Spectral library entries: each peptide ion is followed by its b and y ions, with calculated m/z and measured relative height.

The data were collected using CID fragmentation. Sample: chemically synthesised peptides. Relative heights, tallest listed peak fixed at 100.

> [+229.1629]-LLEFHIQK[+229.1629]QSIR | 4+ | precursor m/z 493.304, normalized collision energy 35
175.119	2	y1
343.254	1	b1
413.589	22	y8^3
430.779	8	y5^2
435.258	15	b5^2
456.338	4	b2
462.612	100	y9^3
494.809	2	y6^2
503.294	2	y4
532.661	3	b9^3
543.321	2	y11^3
551.351	46	y7^2
555.829	7	b7^2
561.671	3	b10^3
585.381	43	b3
599.366	4	b11^3
619.880	5	y8^2
693.414	1	y9^2
732.449	15	b4
734.458	1	b8^2
814.478	1	y11^2
869.508	1	b5

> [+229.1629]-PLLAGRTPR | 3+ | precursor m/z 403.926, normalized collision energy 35
175.119	19	y1
272.172	19	y2
293.675	4	y5^2
327.223	4	b1
329.193	15	y6^2
373.219	22	y3
385.735	7	y7^2
419.279	35	b6^2
440.307	100	b2
442.277	13	y8^2
469.803	11	b7^2
518.329	26	b8^2
529.320	22	y4
553.391	72	b3
586.342	4	y5
624.428	13	b4
657.379	4	y6
681.450	7	b5

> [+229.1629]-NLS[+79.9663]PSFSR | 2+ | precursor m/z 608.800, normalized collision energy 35
175.119	1	y1
262.151	3	y2
344.213	4	b1
409.219	6	y3
457.297	3	b2
496.251	1	y4
593.304	100	y5
624.296	2	b3
760.303	2	y6
873.387	1	y7
955.449	1	b6
1042.481	2	b7

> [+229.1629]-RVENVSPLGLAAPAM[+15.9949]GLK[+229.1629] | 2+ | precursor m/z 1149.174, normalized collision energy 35
614.382	17	b3
861.507	50	y6
914.526	33	b6
932.544	17	y7
1003.581	17	y8
1124.662	17	b8
1294.768	33	b10
1365.805	50	b11
1383.823	17	y12
1436.842	100	b12
1470.855	17	y13

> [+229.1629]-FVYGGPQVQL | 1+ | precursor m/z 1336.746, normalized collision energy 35
377.239	3	b1
476.307	16	b2
584.340	4	y5
639.370	29	b3
641.362	1	y6
696.392	24	b4
698.383	1	y7
753.413	36	b5
850.466	2	b6
861.446	7	y8
960.515	6	y9
978.525	65	b7
1077.593	100	b8
1205.652	81	b9

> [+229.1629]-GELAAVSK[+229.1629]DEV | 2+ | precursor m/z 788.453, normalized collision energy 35
287.192	2	b1
416.234	16	b2
529.318	13	b3
600.355	17	b4
607.879	10	b8^2
665.393	100	b9^2
671.393	21	b5
719.414	4	y4
729.914	41	b10^2
770.461	15	b6
806.446	18	y5
857.493	4	b7
905.514	12	y6
976.551	15	y7
1047.588	14	y8
1160.672	10	y9
1289.715	2	y10

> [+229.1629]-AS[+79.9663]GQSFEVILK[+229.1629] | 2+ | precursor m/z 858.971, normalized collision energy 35
301.207	11	b1
376.276	75	y1
468.206	18	b2
489.360	64	y2
525.227	5	b3
596.861	4	y8^2
602.444	54	y3
625.371	4	y9^2
653.286	33	b4
701.512	43	y4
708.870	1	y10^2
740.318	8	b5
830.555	91	y5
887.386	2	b6
977.623	30	y6
1016.429	20	b7
1064.655	47	y7
1115.497	32	b8
1192.714	6	y8
1228.581	32	b9
1249.735	100	y9
1341.665	32	b10
1416.734	6	y10

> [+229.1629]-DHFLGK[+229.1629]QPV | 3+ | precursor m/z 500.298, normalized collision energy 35
215.139	15	y2
241.632	1	b2^2
315.166	13	b3^2
343.198	1	y3
345.197	2	b1
371.708	9	b4^2
400.219	3	b5^2
435.784	9	y6^2
482.256	20	b2
509.318	1	y7^2
577.848	1	y8^2
578.848	24	b6^2
629.324	17	b3
642.877	100	b7^2
700.456	2	y4
742.409	3	b4
757.477	13	y5
870.561	2	y6

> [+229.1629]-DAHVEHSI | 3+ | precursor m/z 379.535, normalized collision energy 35
219.134	9	y2
243.121	2	y4^2
277.150	22	b3^2
292.656	4	y5^2
326.684	7	b4^2
345.197	29	b1
356.193	62	y3
361.185	100	y6^2
396.704	89	y7^2
416.234	29	b2
459.735	27	b6^2
503.251	27	b7^2
553.293	4	b3
584.304	7	y5
781.404	2	b5

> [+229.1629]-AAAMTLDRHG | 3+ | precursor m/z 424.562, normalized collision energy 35
185.103	19	y3^2
213.098	5	y2
242.617	3	y4^2
299.159	26	y5^2
301.207	1	b1
349.683	57	y6^2
369.199	13	y3
372.244	25	b2
415.203	14	y7^2
443.282	98	b3
450.721	1	y8^2
484.226	100	y4
486.240	6	y9^2
530.295	46	b8^2
574.322	74	b4
597.310	68	y5
598.824	24	b9^2
675.370	36	b5
698.358	44	y6
788.454	1	b6
829.398	1	y7
903.481	9	b7

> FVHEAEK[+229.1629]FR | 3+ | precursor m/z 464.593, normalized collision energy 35
175.119	5	y1
247.144	5	b2
340.226	7	y3^2
384.203	14	b3
404.748	7	y4^2
440.266	31	y5^2
504.787	38	y6^2
513.246	7	b4
535.795	5	b7^2
573.317	100	y7^2
609.329	5	b8^2
622.851	5	y8^2

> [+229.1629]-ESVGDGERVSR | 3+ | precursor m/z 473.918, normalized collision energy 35
175.119	2	y1
259.164	7	y4^2
262.151	2	y2
352.196	100	y6^2
359.213	2	b1
361.219	4	y3
446.245	4	b2
517.320	1	y4
530.267	3	b8^2
531.270	3	y10^2
545.313	4	b3
579.801	1	b9^2
602.335	3	b4
623.317	5	b10^2
717.362	36	b5
903.426	1	b7

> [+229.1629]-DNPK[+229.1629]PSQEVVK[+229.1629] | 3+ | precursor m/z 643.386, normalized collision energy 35
345.197	45	b1
376.276	33	y1
457.279	91	b4^2
459.240	40	b2
475.344	43	y2
505.805	5	b5^2
508.303	5	y7^2
549.321	19	b6^2
556.293	5	b3
574.413	38	y3
613.351	40	b7^2
677.872	62	b8^2
686.932	9	y8^2
703.455	22	y4
727.406	57	b9^2
735.458	100	y9^2
776.940	29	b10^2
792.480	71	y10^2
831.514	9	y5
913.551	12	b4
918.546	7	y6
1010.604	2	b5
1015.599	66	y7

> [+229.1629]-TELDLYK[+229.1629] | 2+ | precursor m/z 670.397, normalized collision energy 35
331.218	10	b1
376.276	22	y1
460.260	31	b2
505.292	1	y6^2
539.339	27	y2
573.345	16	b3
652.423	100	y3
688.371	100	b4
767.450	26	y4
801.456	21	b5
880.534	27	y5
964.519	16	b6
1009.577	15	y6